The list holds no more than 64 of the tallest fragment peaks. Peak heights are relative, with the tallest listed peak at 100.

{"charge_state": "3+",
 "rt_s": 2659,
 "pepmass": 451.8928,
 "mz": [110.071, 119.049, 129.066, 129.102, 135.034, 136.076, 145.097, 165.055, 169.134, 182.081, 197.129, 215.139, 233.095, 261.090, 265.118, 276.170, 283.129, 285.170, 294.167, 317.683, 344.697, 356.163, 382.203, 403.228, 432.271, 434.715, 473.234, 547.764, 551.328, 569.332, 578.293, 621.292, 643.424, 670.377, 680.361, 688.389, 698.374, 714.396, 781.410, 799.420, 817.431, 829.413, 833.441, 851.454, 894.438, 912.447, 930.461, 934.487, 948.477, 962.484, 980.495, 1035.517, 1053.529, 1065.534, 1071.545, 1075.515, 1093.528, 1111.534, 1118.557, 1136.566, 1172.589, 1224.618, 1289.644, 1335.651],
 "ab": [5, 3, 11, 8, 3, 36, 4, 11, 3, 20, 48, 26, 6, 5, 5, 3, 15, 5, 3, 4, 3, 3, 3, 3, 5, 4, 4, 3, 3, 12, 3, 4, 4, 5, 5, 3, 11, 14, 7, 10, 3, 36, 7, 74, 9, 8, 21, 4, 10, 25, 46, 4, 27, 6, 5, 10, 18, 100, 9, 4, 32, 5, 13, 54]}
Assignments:
110.07  Imm-H
136.08  Imm-Y
182.08  y1
215.14  a2
233.10  ME-CO internal
261.09  ME internal
265.12  y2-H2O
276.17  FK internal
283.13  y2
294.17  HR internal
356.16  b3-H2O
432.27  RFK internal
547.76  y8-NH3++
569.33  HRFK internal
714.40  y5
833.44  y6-H2O
851.45  y6
962.48  y7-H2O
980.50  y7
1053.53  b8-H2O
1071.55  b8
1093.53  y8-H2O
1111.53  y8
1172.59  b9
1224.62  y9
Plausible peptides:
* EIMEHRFKTY (prob. 99%)
Modified residues: none; Molecular formula: C61H92N16O17S; Theoretical neutral mass: 1352.6547 Da; Share of listed intensity explained: 58%; From protein: Structural maintenance of chromosomes protein 6 (SMC6, Q96SB8); Order taken from the database: R6-K8

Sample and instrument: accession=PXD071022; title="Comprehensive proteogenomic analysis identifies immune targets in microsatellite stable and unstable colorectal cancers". The specimen is from Homo sapiens. Conditions of this sample: material: primary tumor tissue (large intestine); clinical group: colorectal adenocarcinoma; extract: HLA class I peptides (W6/32 immunoprecipitation). These are peptides measured without any protease digest. Spectra were acquired on Orbitrap Ascend.